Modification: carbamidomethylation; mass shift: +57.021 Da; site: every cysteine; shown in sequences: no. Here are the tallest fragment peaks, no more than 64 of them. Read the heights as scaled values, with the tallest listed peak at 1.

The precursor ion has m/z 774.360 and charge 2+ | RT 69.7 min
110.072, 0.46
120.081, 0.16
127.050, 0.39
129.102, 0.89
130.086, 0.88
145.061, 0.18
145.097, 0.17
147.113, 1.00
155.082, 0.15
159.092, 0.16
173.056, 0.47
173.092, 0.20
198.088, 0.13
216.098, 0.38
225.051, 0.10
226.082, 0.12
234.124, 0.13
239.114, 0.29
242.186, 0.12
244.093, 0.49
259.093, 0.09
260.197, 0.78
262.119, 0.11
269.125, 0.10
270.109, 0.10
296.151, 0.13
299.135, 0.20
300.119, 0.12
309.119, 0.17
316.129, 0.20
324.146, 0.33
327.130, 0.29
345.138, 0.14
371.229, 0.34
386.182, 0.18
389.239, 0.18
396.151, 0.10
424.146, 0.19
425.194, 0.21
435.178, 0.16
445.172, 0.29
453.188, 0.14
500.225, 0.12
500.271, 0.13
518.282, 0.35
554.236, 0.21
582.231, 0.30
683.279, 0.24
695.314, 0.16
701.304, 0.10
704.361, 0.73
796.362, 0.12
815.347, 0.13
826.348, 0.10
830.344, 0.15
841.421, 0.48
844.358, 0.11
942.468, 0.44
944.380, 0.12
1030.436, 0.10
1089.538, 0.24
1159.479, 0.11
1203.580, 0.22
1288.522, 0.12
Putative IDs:
1. GDATNFTHWEELK 0.99
PTMs: none; Calculated monoisotopic mass: 1546.7052 Da; Bond coverage: 11 of 12; Order taken from the database: G1-D2
Fragment annotation:
110.072, 0.46 imm H
120.081, 0.16 imm F
127.050, 0.39 unassigned
129.102, 0.89 y1-H2O
130.086, 0.88 y1-NH3
145.061, 0.18 a2
145.097, 0.17 int(AT-CO)
147.113, 1.00 y1
155.082, 0.15 int(AT-H2O)
159.092, 0.16 imm W
173.056, 0.47 b2
173.092, 0.20 int(AT)
198.088, 0.13 unassigned
216.098, 0.38 a3
225.051, 0.10 unassigned
226.082, 0.12 b3-H2O
234.124, 0.13 int(NF-CO)
239.114, 0.29 int(TH)
242.186, 0.12 y2-H2O
244.093, 0.49 b3
259.093, 0.09 int(EE)
260.197, 0.78 y2
262.119, 0.11 int(NF)
269.125, 0.10 unassigned
270.109, 0.10 unassigned
296.151, 0.13 int(HW-CO)
299.135, 0.20 unassigned
300.119, 0.12 unassigned
309.119, 0.17 unassigned
316.129, 0.20 int(WE)
324.146, 0.33 int(HW)
327.130, 0.29 b4-H2O
345.138, 0.14 b4
371.229, 0.34 y3-H2O
386.182, 0.18 int(FTH)
389.239, 0.18 y3
396.151, 0.10 unassigned
424.146, 0.19 unassigned
425.194, 0.21 int(THW)
435.178, 0.16 int(HWE-H2O)
445.172, 0.29 int(WEE)
453.188, 0.14 int(HWE)
500.225, 0.12 int(NFTH)
500.271, 0.13 y4-H2O
518.282, 0.35 y4
554.236, 0.21 int(THWE)
582.231, 0.30 int(HWEE)
683.279, 0.24 unassigned
695.314, 0.16 unassigned
701.304, 0.10 b12^2
704.361, 0.73 y5
796.362, 0.12 unassigned
815.347, 0.13 unassigned
826.348, 0.10 b8-H2O
830.344, 0.15 unassigned
841.421, 0.48 y6
844.358, 0.11 b8
942.468, 0.44 y7
944.380, 0.12 unassigned
1030.436, 0.10 b9
1089.538, 0.24 y8
1159.479, 0.11 b10
1203.580, 0.22 y9
1288.522, 0.12 b11

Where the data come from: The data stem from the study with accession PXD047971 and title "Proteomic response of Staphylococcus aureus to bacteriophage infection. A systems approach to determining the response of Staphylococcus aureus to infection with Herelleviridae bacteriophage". Biological source: Staphylococcus aureus. Recorded for this sample: strain: SA191REV (sequence type 239); material: cells; medium: LB. Proteins were digested with trypsin. The data come from Q Exactive HF.